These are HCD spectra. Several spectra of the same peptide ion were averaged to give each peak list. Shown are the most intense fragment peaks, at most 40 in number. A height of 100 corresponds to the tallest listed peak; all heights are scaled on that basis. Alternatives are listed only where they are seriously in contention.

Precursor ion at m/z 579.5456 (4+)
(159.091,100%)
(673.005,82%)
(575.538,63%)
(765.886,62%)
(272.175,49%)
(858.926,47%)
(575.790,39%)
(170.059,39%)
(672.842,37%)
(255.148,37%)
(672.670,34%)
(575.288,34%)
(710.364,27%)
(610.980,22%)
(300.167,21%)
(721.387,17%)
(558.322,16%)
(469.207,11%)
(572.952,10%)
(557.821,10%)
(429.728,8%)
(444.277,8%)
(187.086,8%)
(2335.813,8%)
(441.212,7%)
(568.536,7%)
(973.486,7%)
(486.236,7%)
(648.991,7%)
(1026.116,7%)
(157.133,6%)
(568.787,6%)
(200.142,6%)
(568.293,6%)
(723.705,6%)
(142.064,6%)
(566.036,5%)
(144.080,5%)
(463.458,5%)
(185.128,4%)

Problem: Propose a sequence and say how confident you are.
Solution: WLADIWWDDKKHYNPSLK - very high, 99%

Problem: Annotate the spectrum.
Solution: 157.133 [internal LA-CO] | 159.091 [immonium W] | 185.128 [internal LA] | 272.175 [a2] | 300.167 [b2] | 429.728 [y7++] | 444.277 [y4] | 486.236 [b4] | 557.821 [y9++] | 558.322 [y5] | 572.952 [y13+++] | 575.288 [precursor-NH3++++] | 575.538 [precursor-NH3++++ isotope] | 575.790 [precursor-NH3++++ 2nd isotope] | 648.991 [y15+++] | 672.670 [y16+++] | 672.842 [y11++] | 710.364 [y17+++] | 721.387 [y6] | 765.886 [y12++] | 858.926 [y13++]

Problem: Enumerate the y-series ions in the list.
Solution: y4, y5, y6, y7, y9, y11, y12, y13, y15, y16 and y17.